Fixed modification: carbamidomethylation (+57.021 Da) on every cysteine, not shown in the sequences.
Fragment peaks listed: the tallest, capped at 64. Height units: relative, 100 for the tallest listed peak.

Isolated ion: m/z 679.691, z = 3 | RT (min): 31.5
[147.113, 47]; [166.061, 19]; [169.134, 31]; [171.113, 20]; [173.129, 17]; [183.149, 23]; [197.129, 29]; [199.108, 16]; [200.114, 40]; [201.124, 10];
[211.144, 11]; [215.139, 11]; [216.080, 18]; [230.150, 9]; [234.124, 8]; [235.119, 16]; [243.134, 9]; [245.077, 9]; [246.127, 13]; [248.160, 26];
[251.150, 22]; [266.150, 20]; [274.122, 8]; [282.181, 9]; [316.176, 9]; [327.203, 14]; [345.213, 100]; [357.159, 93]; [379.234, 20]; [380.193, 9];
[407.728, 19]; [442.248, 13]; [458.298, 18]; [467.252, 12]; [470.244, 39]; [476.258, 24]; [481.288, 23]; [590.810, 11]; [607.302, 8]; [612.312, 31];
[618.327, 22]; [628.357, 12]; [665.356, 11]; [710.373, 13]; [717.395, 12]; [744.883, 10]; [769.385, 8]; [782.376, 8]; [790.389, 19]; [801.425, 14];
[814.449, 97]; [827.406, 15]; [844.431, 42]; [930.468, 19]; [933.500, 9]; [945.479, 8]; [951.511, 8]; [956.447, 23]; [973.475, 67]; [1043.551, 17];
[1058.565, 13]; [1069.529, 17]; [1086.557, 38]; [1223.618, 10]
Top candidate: (+43.01)-RPIAFTDEIHPVCLPTK
Match probability: 0.65
Observed mass: 2036.051 Da
Annotation:
m/z 147.113: y1
m/z 248.160: y2
m/z 345.213: y3
m/z 458.298: y4
m/z 618.327: y5
m/z 717.395: y6
m/z 814.449: y7
m/z 407.728: y7^2
m/z 951.511: y8
m/z 476.258: y8^2
m/z 200.114: b1
m/z 481.288: b4
m/z 628.357: b5
m/z 844.431: b7
m/z 973.475: b8
m/z 1086.557: b9
m/z 1223.618: b10
m/z 612.312: b10^2
m/z 710.373: b12^2
m/z 790.389: b13^2
m/z 230.150: y2-18
m/z 327.203: y3-18
m/z 933.500: y8-18
m/z 467.252: y8-18^2
m/z 827.406: b7-17
m/z 956.447: b8-17
m/z 1069.529: b9-17
m/z 945.479: a8
m/z 1058.565: a9
m/z 169.134: PV-28 internal
m/z 171.113: PT-28 internal
m/z 183.149: PI-28 internal
m/z 197.129: PV internal
m/z 199.108: PT internal
m/z 211.144: PI internal
m/z 215.139: EI-28 internal
m/z 235.119: HP internal
m/z 243.134: EI internal
m/z 245.077: DE internal
m/z 246.127: CL-28 internal
m/z 251.150: IH internal
m/z 274.122: CL internal
m/z 282.181: PIA internal
m/z 357.159: PVC internal
m/z 380.193: EIH internal
m/z 470.244: PVCL internal

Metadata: Experimental condition: organism: Vibrio anguillarum. Protease used: trypsin. MS/MS on Q Exactive, fragmentation by HCD.